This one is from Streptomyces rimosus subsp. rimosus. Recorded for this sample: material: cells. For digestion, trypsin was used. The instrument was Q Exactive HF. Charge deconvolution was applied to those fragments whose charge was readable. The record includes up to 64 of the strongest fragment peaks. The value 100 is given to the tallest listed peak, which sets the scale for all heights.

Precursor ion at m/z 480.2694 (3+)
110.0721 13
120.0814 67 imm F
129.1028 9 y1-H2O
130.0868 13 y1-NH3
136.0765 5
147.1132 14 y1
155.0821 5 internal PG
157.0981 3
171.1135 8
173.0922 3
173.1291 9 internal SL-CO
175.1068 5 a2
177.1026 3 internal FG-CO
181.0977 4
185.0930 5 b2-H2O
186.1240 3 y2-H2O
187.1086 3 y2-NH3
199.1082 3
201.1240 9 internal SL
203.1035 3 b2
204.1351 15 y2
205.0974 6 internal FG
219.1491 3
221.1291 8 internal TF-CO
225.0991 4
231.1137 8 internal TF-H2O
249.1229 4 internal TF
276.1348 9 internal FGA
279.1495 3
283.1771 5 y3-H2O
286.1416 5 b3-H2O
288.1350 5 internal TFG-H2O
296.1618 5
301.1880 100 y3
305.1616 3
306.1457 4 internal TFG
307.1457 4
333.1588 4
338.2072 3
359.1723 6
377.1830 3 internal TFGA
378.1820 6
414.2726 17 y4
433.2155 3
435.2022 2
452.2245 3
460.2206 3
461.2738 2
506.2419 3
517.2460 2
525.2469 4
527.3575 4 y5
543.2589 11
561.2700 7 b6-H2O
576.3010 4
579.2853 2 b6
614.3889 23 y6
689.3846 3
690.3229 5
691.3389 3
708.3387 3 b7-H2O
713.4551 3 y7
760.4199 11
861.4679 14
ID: TTTFGAFVSLLPGK (99%)
PTMs: none
Calculated mass: 1437.7868 Da
Precursor mass error: -0.3 ppm
Cleavages seen: 9 of 13
Organism: Streptomyces rimosus
Observed mass: 1437.786 Da